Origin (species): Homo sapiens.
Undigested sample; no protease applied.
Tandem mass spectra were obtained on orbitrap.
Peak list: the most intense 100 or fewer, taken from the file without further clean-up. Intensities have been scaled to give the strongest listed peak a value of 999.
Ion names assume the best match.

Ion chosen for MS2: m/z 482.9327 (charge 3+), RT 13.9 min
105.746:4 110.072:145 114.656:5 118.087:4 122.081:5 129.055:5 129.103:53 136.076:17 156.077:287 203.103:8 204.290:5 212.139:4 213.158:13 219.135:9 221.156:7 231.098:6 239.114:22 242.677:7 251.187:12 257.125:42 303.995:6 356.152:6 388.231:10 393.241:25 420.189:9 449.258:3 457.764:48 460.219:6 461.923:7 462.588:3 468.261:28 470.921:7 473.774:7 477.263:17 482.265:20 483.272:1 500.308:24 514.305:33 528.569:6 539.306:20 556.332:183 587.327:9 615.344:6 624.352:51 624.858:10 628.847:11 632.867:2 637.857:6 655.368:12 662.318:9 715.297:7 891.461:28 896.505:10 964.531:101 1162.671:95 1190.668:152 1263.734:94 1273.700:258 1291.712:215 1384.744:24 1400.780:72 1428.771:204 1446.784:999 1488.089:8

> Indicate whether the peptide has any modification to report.
No.

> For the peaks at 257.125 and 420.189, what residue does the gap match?
The separation is 163.064, consistent with tyrosine (Y) at residue mass 163.063.

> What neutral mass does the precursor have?
The calculation (m/z − 1.00728) × 3 returns 1445.776 Da.

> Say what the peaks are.
Imm-H: 110.072
Imm-Y: 136.076
y1+: 156.077
b3++: 221.156
y2-H2O+: 239.114
y2+: 257.125
b6++: 393.241
y3+: 420.189
b7++: 457.764
b8++: 514.305
b4-NH3+: 539.306
b4+: 556.332
b9-NH3++: 587.327
y5+: 662.318
y7+: 891.461
b7-H2O+: 896.505
a9+: 1162.671
b9+: 1190.668
b10-H2O+: 1273.700
b10+: 1291.712
precursor+: 1446.784

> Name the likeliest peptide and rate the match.
* RRKDTKEIYTH: confident, 99%

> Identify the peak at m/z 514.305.
The ion at m/z 514.305 is b8++, corresponding to the first 8 residues (RRKDTKEI), charge 2+.

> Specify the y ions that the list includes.
y1, y2, y3, y5 and y7.

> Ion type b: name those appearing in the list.
b3, b4, b6, b7, b8, b9 and b10.